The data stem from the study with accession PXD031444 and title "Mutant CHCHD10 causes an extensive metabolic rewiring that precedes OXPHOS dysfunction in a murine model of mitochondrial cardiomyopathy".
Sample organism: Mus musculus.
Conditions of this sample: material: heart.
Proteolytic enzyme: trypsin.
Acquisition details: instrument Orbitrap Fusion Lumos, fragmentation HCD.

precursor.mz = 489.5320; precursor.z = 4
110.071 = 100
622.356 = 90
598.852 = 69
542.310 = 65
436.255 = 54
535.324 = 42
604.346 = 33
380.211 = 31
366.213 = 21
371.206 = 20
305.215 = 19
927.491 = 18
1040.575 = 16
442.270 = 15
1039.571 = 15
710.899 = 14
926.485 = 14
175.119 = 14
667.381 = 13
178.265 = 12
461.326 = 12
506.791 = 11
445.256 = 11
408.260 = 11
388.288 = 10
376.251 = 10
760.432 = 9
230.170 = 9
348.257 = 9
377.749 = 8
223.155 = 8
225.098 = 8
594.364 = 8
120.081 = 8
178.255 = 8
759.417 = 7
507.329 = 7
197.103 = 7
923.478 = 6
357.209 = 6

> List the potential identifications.
[+304.2071]-MVSHLAEEFK[+304.2071]R [0.99]

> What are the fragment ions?
175.12: y1
377.75: y3^2
442.27: y4^2
506.79: y5^2
542.31: y6^2
598.85: y7^2
667.38: y8^2
445.26: y8^3
710.90: y9^2
760.43: y10^2
436.26: b1
535.32: b2
622.36: b3
759.42: b4
380.21: b4^2
604.35: b3-H2O
371.21: b4-H2O^2
408.26: a1
507.33: a2
594.36: a3
197.10: int SH-CO
225.10: int SH
110.07: imm(H)
120.08: imm(F)
305.22: tag ion

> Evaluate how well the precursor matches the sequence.
Referenced to the computed m/z of 489.5312, the error is +1.7 ppm.